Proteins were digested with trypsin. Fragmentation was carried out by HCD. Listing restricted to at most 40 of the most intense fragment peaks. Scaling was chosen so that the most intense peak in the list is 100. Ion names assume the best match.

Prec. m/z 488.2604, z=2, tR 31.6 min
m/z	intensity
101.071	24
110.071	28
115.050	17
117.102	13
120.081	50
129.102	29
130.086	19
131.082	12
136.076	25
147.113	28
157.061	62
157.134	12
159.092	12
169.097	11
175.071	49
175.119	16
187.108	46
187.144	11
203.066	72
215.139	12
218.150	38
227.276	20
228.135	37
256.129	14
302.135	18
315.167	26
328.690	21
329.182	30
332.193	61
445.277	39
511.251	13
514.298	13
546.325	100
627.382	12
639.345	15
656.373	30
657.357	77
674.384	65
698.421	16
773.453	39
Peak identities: 101.071 is immonium Q | 129.102 is y1-H2O | 130.086 is y1-NH3 | 147.113 is y1 | 175.071 is a2 | 187.144 is internal-TL-CO | 203.066 is b2 | 215.139 is internal-TL | 218.150 is y2 | 228.135 is internal-VQ | 302.135 is b3 | 315.167 is y3-NH3 | 328.690 is y6-H2O++ | 329.182 is y6-NH3++ | 332.193 is y3 | 445.277 is y4 | 546.325 is y5 | 656.373 is y6-H2O | 657.357 is y6-NH3 | 674.384 is y6 | 773.453 is y7
Potential peptides:
1. SDVQTLNAK (prob. 0.99)
Monoisotopic mass: 974.5033 Da; Mass error: +3.0 ppm; Matched intensity: 67%; Bonds covered: 7 of 8; Neutral mass: 974.506 Da; Termini: one end was not made by the enzyme; Order not fixed by the main ion series: S1-D2